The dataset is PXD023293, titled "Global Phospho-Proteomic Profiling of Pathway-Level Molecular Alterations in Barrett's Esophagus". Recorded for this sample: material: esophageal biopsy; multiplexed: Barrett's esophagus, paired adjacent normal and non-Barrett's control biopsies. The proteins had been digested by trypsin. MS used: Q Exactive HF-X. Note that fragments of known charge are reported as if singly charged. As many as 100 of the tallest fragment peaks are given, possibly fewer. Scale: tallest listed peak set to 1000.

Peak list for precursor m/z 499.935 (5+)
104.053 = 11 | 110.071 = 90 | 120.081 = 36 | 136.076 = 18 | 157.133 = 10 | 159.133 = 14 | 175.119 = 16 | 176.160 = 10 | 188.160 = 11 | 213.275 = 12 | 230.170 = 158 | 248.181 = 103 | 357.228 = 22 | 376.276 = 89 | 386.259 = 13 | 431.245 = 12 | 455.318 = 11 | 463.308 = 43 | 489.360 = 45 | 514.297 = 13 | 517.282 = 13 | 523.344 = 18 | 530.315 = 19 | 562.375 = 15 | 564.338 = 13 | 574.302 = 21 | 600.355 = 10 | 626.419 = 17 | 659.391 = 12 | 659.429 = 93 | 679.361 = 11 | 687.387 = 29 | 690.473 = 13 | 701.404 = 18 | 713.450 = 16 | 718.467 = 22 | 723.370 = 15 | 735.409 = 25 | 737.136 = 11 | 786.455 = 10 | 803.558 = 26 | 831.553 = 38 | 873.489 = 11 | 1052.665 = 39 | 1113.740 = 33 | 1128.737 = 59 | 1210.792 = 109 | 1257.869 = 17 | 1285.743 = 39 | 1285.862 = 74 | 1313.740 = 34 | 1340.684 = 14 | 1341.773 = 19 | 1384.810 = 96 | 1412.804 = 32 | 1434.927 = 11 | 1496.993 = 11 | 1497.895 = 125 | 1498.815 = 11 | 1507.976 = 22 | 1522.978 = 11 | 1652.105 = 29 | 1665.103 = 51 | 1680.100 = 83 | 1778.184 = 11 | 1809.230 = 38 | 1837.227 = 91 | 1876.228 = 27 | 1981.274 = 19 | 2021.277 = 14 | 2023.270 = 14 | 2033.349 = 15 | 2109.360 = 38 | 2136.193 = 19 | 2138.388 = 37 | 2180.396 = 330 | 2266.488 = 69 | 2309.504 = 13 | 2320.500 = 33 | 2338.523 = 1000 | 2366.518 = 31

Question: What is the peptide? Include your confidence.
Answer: (+229.16)-MK(+229.16)LPK(+229.16)PPK(+229.16)PVSK(+229.16) (99%)

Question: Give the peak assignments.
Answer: 104.053 Imm-M; 230.170 tag ion; 376.276 y1; 463.308 y2; 562.375 y3; 659.429 y4; 690.473 a2; 718.467 b2; 803.558 a3; 831.553 b3; 1113.740 y6; 1210.792 y7; 1257.869 a5; 1285.862 b5; 1665.103 y9; 1778.184 y10; 1809.230 a8; 1837.227 b8; 2033.349 b10

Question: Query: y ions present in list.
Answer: y1, y2, y3, y4, y6, y7, y9 and y10.

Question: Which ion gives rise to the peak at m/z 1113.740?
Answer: m/z 1113.740 = y6; the last 6 residues (PKPVSK), charge 1+.